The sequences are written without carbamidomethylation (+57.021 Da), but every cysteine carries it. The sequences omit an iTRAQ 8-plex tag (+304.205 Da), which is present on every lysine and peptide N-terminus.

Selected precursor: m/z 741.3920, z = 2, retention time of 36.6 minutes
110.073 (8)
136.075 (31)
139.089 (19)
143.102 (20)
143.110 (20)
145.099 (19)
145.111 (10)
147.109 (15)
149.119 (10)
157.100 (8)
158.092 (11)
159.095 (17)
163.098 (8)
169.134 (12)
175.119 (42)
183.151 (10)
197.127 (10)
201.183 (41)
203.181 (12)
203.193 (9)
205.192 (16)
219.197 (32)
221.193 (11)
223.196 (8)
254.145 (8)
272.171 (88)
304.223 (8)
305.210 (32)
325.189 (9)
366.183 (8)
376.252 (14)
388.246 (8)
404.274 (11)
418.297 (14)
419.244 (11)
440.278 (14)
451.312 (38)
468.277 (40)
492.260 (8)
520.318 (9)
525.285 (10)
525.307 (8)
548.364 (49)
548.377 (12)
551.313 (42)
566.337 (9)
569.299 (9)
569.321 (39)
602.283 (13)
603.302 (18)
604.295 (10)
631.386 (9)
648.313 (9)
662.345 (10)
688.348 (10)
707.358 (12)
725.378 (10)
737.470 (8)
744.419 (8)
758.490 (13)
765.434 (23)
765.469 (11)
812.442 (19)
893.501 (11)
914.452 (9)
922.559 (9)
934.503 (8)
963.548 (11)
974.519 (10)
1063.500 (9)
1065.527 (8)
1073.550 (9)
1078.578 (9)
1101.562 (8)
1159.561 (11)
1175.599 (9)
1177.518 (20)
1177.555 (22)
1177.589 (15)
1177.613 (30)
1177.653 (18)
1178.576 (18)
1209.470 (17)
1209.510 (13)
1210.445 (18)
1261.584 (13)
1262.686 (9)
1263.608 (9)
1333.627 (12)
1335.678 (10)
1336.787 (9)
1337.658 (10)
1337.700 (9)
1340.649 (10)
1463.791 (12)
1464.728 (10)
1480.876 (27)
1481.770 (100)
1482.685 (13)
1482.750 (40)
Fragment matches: y1-NH3 at 158.092, y1 at 175.119, intact tag at 305.210, b3 at 662.345, y5 at 707.358, y7 at 934.503, b6 at 974.519, precursor at 1481.770
Possible identities:
* NENLQAWFR	fairly high
PTMs: only the fixed ones | Error: -2.4 ppm | Matched intensity: 13% | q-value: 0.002 | Organism: Felis catus | Precursor neutral mass: 1480.769 Da | Order not shown by the fragments: N1-E2, Q5-A6, W7-F8

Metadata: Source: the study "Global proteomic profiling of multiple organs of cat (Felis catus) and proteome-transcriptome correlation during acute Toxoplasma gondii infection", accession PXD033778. Taxon: Felis catus. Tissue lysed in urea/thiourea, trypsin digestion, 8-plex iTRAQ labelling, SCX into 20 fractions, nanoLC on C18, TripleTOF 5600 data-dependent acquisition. The sample: time: 7 days post-infection. Protease used: trypsin. The mass spectrometer used for acquisition was TripleTOF 5600.